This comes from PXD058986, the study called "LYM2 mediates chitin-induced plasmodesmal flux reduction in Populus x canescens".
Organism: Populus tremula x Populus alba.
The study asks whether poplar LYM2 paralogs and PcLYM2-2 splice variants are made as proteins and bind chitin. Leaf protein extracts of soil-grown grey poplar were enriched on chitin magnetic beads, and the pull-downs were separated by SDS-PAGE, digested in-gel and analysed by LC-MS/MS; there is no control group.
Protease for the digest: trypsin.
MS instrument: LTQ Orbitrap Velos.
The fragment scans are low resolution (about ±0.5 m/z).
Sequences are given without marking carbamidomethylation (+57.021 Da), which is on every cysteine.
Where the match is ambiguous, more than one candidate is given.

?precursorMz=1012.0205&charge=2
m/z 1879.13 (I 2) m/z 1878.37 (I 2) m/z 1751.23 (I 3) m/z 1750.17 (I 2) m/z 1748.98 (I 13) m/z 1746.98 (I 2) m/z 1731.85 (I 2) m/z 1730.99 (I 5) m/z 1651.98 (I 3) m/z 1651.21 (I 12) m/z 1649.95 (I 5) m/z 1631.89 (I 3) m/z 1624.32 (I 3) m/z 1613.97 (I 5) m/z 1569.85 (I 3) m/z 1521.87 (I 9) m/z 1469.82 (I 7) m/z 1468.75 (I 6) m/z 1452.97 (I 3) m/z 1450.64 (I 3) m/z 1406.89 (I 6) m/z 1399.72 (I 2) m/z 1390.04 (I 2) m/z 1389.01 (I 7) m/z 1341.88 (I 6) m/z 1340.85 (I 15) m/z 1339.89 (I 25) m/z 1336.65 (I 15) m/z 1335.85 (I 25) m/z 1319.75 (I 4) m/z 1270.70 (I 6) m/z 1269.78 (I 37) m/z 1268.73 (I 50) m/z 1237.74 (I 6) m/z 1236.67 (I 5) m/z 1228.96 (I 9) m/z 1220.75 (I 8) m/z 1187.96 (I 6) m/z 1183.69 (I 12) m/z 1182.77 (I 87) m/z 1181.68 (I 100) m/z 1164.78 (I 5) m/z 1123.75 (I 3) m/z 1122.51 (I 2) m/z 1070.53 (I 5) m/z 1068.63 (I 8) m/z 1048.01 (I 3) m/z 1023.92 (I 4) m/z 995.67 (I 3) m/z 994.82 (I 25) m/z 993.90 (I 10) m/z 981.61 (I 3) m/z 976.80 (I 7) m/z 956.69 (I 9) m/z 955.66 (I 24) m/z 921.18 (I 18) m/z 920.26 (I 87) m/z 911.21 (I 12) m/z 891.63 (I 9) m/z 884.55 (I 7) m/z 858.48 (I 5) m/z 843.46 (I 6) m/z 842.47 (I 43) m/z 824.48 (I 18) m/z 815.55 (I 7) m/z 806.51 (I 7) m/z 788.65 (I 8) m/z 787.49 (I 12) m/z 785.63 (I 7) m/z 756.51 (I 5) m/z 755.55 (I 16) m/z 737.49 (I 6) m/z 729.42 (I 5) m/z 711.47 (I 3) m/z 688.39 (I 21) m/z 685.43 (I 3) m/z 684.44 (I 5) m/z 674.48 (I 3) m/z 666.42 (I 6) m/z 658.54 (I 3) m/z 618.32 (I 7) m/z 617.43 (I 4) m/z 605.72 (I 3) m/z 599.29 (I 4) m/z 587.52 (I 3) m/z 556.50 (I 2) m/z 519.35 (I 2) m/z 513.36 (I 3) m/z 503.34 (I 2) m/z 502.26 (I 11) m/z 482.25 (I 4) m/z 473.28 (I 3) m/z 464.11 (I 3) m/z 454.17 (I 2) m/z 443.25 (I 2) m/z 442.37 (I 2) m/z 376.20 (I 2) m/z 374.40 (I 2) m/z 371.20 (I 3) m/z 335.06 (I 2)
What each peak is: 374.40 (y(3)) | 502.26 (y(5)) | 617.43 (y(6)) | 688.39 (y(7)) | 787.49 (y(8)) | 858.48 (y(9)) | 955.66 (y(10)) | 1181.68 (y(12)) | 1268.73 (y(13)) | 1339.89 (y(14)) | 1468.75 (y(15)) | 1569.85 (y(16)) | 785.63 (y(16)(2+)) | 920.26 (y(19)(2+)) | 684.44 (b(7)) | 755.55 (b(8)) | 842.47 (b(9)) | 1068.63 (b(11)) | 1236.67 (b(13)) | 1335.85 (b(14)) | 1406.89 (b(15)) | 1521.87 (b(16)) | 1649.95 (b(18)) | 1748.98 (b(19)) | 911.21 (y(19)-H2O(2+)) | 666.42 (b(7)-H2O) | 737.49 (b(8)-H2O) | 824.48 (b(9)-H2O) | 1631.89 (b(18)-H2O) | 1730.99 (b(19)-H2O) | 503.34 (y(5) M+1) | 756.51 (b(8) M+1) | 788.65 (y(8) M+1) | 843.46 (b(9) M+1) | 956.69 (y(10) M+1) | 1182.77 (y(12) M+1) | 1269.78 (y(13) M+1) | 1340.85 (y(14) M+1) | 1469.82 (y(15) M+1) | 1731.85 (b(19)-H2O M+1) | 1750.17 (b(19) M+1)
Peptide: ALPATTEASPEPAVADGAVQK (99%)
PTMs: none | Molecular formula: C87H143N23O32 | Theoretical neutral mass: 2022.0269 Da | Precursor error: -0.2 ppm | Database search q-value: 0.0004 | Neutral mass: 2022.026 Da | Residues the ladder does not order: A1-L2, P3-T5, P10-E11, G17-A18, Q20-K21